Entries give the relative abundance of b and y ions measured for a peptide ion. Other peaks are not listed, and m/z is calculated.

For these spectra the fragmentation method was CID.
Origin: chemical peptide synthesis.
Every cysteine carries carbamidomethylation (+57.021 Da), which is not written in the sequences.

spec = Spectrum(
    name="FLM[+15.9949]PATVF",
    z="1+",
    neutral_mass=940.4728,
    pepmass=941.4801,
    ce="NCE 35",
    data=[(408.195, 0.020, "b3"), (534.292, 0.460, "y5"), (576.285, 0.060, "b5"), (677.333, 0.170, "b6"), (681.328, 0.120, "y6"), (776.401, 1.000, "b7"), (794.412, 0.020, "y7")]
)

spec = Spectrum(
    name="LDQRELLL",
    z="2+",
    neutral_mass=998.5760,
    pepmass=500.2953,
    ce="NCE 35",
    data=[(229.118, 0.060, "b2"), (245.186, 0.190, "y2"), (357.177, 0.020, "b3"), (358.270, 0.020, "y3"), (378.206, 0.160, "b6++"), (386.240, 0.030, "y6++"), (434.748, 1.000, "b7++"), (443.753, 0.050, "y7++"), (487.313, 0.020, "y4"), (513.278, 0.040, "b4"), (642.321, 0.070, "b5"), (643.414, 0.060, "y5"), (755.405, 0.620, "b6"), (771.472, 0.090, "y6"), (868.489, 0.450, "b7"), (886.499, 0.030, "y7")]
)

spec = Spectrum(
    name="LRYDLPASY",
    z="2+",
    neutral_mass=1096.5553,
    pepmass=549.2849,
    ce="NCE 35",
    data=[(182.081, 0.180, "y1"), (269.113, 0.310, "y2"), (270.192, 0.040, "b2"), (340.150, 0.010, "y3"), (379.713, 0.050, "b6++"), (415.232, 0.030, "b7++"), (437.203, 0.780, "y4"), (458.748, 0.370, "b8++"), (661.367, 1.000, "b5"), (758.420, 0.020, "b6"), (828.377, 0.020, "y7"), (829.457, 0.500, "b7"), (916.489, 0.350, "b8")]
)

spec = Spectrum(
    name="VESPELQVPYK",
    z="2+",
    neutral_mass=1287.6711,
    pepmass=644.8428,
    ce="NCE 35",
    data=[(229.118, 0.170, "b2"), (310.176, 0.020, "y2"), (316.150, 0.160, "b3"), (407.229, 0.390, "y3"), (487.271, 0.290, "y8++"), (506.297, 0.160, "y4"), (530.787, 1.000, "y9++"), (542.246, 0.020, "b5"), (595.309, 0.020, "y10++"), (634.356, 0.110, "y5"), (655.330, 0.030, "b6"), (747.440, 0.110, "y6"), (783.388, 0.080, "b7"), (876.483, 0.060, "y7"), (882.457, 0.220, "b8"), (973.535, 0.440, "y8"), (1060.567, 0.500, "y9"), (1142.573, 0.020, "b10")]
)

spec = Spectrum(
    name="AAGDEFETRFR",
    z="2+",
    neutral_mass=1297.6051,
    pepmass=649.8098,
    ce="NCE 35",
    data=[(315.130, 0.020, "b4"), (322.187, 0.060, "y2"), (354.693, 0.020, "y5++"), (428.227, 0.200, "y6++"), (444.173, 0.030, "b5"), (478.288, 0.020, "y3"), (489.220, 0.010, "b9++"), (492.749, 1.000, "y7++"), (550.262, 0.080, "y8++"), (562.754, 0.110, "b10++"), (579.336, 0.280, "y4"), (591.241, 0.020, "b6"), (614.291, 0.040, "y10++"), (708.379, 0.020, "y5"), (720.284, 0.030, "b7"), (821.331, 0.030, "b8"), (855.447, 0.040, "y6"), (977.432, 0.070, "b9"), (1124.501, 0.070, "b10")]
)

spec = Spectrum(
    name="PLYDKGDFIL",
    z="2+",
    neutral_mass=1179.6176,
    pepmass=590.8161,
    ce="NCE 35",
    data=[(211.144, 0.117, "b2"), (245.186, 0.052, "y2"), (374.207, 0.052, "b3"), (468.727, 0.130, "b8++"), (489.234, 0.091, "b4"), (525.269, 1.000, "b9++"), (617.329, 0.039, "b5"), (674.351, 0.013, "b6"), (692.398, 0.039, "y6"), (789.378, 0.104, "b7"), (807.425, 0.078, "y7"), (936.446, 0.221, "b8"), (970.488, 0.428, "y8"), (1049.530, 0.169, "b9"), (1083.572, 0.052, "y9")]
)

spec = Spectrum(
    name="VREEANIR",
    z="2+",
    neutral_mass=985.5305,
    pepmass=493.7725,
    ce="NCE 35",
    data=[(175.119, 0.390, "y1"), (256.177, 0.170, "b2"), (257.635, 0.030, "b4++"), (288.203, 0.070, "y2"), (350.175, 0.050, "b6++"), (385.219, 0.190, "b3"), (402.246, 0.100, "y3"), (406.717, 0.030, "b7++"), (444.238, 0.160, "y7++"), (473.283, 0.770, "y4"), (514.262, 0.420, "b4"), (585.299, 0.180, "b5"), (602.326, 0.430, "y5"), (699.342, 0.770, "b6"), (731.368, 1.000, "y6"), (812.426, 0.570, "b7")]
)

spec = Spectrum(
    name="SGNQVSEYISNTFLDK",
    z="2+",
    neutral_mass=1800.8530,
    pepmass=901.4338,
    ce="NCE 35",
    data=[(262.140, 0.020, "y2"), (375.224, 0.090, "y3"), (387.162, 0.060, "b4"), (469.253, 0.180, "y8++"), (486.231, 0.220, "b5"), (522.292, 0.150, "y4"), (573.263, 0.040, "b6"), (623.340, 0.150, "y5"), (702.305, 0.100, "b7"), (737.383, 0.220, "y6"), (772.386, 0.040, "y13++"), (824.415, 0.940, "y7"), (829.407, 0.050, "y14++"), (857.918, 0.020, "y15++"), (865.369, 0.160, "b8"), (937.499, 0.440, "y8"), (978.453, 0.320, "b9"), (1065.485, 0.110, "b10"), (1100.562, 0.470, "y9"), (1179.528, 0.070, "b11"), (1229.605, 0.210, "y10"), (1280.575, 0.110, "b12"), (1316.637, 1.000, "y11"), (1415.705, 0.180, "y12"), (1427.644, 0.040, "b13"), (1540.728, 0.080, "b14"), (1543.764, 0.030, "y13"), (1655.755, 0.050, "b15"), (1657.807, 0.030, "y14")]
)

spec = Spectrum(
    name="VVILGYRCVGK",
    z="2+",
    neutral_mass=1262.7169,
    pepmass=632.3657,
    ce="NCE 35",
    data=[(199.144, 0.130, "b2"), (204.134, 0.050, "y2"), (303.203, 0.020, "y3"), (312.228, 0.170, "b3"), (420.213, 0.050, "y7++"), (425.312, 0.030, "b4"), (463.233, 0.040, "y4"), (476.755, 0.320, "y8++"), (482.334, 0.020, "b5"), (533.297, 1.000, "y9++"), (559.313, 0.030, "b10++"), (582.832, 0.180, "y10++"), (619.334, 0.090, "y5"), (782.398, 0.160, "y6"), (801.498, 0.050, "b7"), (839.419, 0.810, "y7"), (952.503, 0.370, "y8"), (961.529, 0.050, "b8"), (1060.597, 0.210, "b9"), (1065.587, 0.240, "y9"), (1117.619, 0.160, "b10")]
)

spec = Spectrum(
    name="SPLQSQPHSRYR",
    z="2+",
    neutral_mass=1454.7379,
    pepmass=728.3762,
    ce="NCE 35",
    data=[(298.176, 0.158, "b3"), (338.182, 0.421, "y2"), (408.217, 0.158, "y6++"), (426.235, 0.421, "b4"), (472.246, 0.105, "y7++"), (494.283, 0.105, "y3"), (513.267, 0.263, "b5"), (515.763, 0.263, "y8++"), (559.789, 0.263, "b10++"), (579.792, 0.421, "y9++"), (581.315, 0.316, "y4"), (636.334, 0.684, "y10++"), (641.325, 0.842, "b6"), (684.860, 0.316, "y11++"), (718.374, 0.947, "y5"), (738.378, 0.158, "b7"), (815.427, 1.000, "y6"), (875.437, 0.316, "b8"), (943.486, 0.211, "y7"), (962.469, 0.211, "b9"), (1030.518, 0.368, "y8"), (1118.570, 0.316, "b10"), (1158.576, 0.158, "y9"), (1281.633, 0.579, "b11")]
)